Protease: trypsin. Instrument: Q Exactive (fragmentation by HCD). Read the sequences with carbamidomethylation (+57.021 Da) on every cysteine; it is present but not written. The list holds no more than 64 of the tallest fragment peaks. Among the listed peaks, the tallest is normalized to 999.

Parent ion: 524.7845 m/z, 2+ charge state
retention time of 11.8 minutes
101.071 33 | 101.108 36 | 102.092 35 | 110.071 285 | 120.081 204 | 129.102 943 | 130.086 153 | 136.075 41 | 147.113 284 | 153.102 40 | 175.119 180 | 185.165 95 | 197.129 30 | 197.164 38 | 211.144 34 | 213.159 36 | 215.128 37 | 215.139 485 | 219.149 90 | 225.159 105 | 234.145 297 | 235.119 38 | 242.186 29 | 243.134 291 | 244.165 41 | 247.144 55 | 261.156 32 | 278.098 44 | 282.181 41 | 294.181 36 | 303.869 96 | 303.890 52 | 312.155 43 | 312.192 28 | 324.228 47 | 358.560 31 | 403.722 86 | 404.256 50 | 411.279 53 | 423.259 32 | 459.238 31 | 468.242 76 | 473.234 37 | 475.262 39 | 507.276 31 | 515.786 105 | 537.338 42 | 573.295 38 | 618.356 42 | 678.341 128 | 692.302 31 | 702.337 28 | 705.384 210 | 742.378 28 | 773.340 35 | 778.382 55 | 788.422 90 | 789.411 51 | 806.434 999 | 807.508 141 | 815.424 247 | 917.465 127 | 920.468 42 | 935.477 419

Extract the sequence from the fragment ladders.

The precursor appears at m/z 524.7845 with charge 2+; its neutral mass is 1047.554 Da.

Take water plus a proton (19.018) as the start and read the y series from the C-terminus:
y1 147.113: +128.095 = K
y2 234.145: +87.032 = S
y ion 618.356: +384.211 = a gap, not read here
y ion 705.384: +87.028 = S
y ion 806.434: +101.050 = T
y ion 935.477: +129.043 = E
Between the last y ion and the whole peptide (MH+): 113.08 = L/I

b ions, from the N-terminus, starting at a proton (1.007):
b2 243.134: +242.127 = a gap that fits E + L/I, or K + N (order open)
b ion 815.424: +572.290 = a gap, not read here
Mass difference, last b ion to MH+ minus H2O: 215.13 = a gap that fits K + S (order open)

Reading, N- to C-terminus: LETS[gap 384.211]SK (unresolved stretches are given as masses). I and L are not distinguished.

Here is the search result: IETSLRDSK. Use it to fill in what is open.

384.211 Da is LRD, whose residues add up to 384.212.
Its calculated mass is 1047.556 Da, and the precursor gives 1047.554.

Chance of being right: 99%
Identified fragments: 806.434 = y7 | 129.102 = y1-H2O | 215.139 = a2 | 935.477 = y8 | 234.145 = y2 | 243.134 = b2 | 147.113 = y1 | 815.424 = b7 | 705.384 = y6 | 130.086 = y1-NH3 | 917.465 = y8-H2O | 788.422 = y7-H2O | 403.722 = y7++ | 468.242 = y8++ | 789.411 = y7-NH3 | 618.356 = y5 | 101.108 = Imm-K | 459.238 = y8-H2O++